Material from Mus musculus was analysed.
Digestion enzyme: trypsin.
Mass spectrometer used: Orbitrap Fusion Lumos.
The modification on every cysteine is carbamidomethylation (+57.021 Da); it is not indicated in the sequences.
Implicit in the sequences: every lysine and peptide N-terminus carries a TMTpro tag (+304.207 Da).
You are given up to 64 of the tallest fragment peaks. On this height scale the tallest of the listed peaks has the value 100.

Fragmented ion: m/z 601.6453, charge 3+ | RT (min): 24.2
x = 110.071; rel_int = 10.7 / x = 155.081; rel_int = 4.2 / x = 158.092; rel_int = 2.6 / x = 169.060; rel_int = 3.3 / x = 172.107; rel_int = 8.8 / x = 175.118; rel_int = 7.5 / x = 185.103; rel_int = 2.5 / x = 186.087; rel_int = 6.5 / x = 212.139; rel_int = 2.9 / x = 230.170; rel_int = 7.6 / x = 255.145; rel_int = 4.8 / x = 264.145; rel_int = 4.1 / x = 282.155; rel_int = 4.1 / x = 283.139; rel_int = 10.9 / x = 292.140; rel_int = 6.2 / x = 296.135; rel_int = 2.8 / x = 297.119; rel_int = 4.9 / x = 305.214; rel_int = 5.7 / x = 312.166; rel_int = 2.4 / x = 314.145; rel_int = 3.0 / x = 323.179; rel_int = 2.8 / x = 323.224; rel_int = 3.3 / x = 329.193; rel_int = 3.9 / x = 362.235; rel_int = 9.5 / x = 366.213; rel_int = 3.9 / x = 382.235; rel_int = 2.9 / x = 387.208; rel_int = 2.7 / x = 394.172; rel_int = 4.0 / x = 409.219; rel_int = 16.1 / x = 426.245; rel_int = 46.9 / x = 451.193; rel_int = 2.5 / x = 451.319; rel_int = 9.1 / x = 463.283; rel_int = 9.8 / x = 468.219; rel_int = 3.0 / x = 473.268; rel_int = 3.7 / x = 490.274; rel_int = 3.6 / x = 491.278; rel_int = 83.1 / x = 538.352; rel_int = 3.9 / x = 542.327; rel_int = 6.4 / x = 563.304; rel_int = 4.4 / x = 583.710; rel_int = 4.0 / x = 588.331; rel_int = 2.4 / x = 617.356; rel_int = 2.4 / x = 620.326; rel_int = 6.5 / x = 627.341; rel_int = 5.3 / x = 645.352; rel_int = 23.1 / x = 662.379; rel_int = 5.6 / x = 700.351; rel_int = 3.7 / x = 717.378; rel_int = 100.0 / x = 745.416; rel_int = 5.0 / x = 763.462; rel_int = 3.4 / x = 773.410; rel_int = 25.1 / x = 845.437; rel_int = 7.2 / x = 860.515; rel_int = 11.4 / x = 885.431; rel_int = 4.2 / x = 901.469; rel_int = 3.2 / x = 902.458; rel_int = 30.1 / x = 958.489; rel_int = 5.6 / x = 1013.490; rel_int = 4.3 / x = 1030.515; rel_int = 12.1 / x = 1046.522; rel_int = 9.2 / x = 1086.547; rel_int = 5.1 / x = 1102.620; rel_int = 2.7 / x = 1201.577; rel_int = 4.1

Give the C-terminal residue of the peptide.
Arginine [R].

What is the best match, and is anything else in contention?
GEPGQQGQPGHPGPR (almost certain, 99%)

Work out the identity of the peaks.
175.118 is y1; 329.193 is y3; 426.245 is y4; 563.304 is y5; 282.155 is y5^2; 620.326 is y6; 717.378 is y7; 845.437 is y8; 902.458 is y9; 1030.515 is y10; 362.235 is b1; 491.278 is b2; 588.331 is b3; 645.352 is b4; 773.410 is b5; 901.469 is b6; 958.489 is b7; 1086.547 is b8; 158.092 is y1-NH3; 255.145 is y2-NH3; 312.166 is y3-NH3; 409.219 is y4-NH3; 700.351 is y7-NH3; 885.431 is y9-NH3; 1013.490 is y10-NH3; 473.268 is b2-H2O; 627.341 is b4-H2O; 463.283 is a2; 617.356 is a4; 745.416 is a5; 155.081 is int PG; 186.087 is int GQ; 283.139 is int PGQ; 292.140 is int PGH; 314.145 is int GQQ; 468.219 is int PGQQG; 110.071 is immonium H; 305.214 is intact tag